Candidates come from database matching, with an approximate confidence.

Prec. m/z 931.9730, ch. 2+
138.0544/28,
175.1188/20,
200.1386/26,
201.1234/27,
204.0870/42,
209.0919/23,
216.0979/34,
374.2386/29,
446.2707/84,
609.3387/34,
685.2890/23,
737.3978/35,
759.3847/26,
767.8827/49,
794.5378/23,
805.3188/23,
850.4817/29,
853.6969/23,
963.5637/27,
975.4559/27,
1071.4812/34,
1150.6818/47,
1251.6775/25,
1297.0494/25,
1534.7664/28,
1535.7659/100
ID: LSQPDAC(cam)QLLQYGLTR, probability 99%
Calculated mass: 1861.9356 Da; Share of listed intensity explained: 44%; Backbone bonds with an ion: 8 of 15; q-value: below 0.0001; Source protein: Aminotransferase class I/classII large domain-containing protein (TRIADDRAFT_53439, B3RP84); Location: 44-59; Neutral mass: 1861.931 Da; Stretches of unproven order: L1-S2, P4-Q8, G13-T15
What each peak is: 175.1188: y1, 201.1234: b2, 216.0979: internal SQ, 446.2707: y4, 609.3387: y5, 737.3978: y6, 759.3847: y13-NH3++, 767.8827: y13++, 850.4817: y7, 963.5637: y8, 1534.7664: y13

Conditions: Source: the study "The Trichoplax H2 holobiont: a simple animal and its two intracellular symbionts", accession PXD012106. Material from Trichoplax sp. H2 was analysed. Recorded for this sample: material: whole animals. Cleavage enzyme: trypsin. Spectra were recorded on Q Exactive using HCD fragmentation.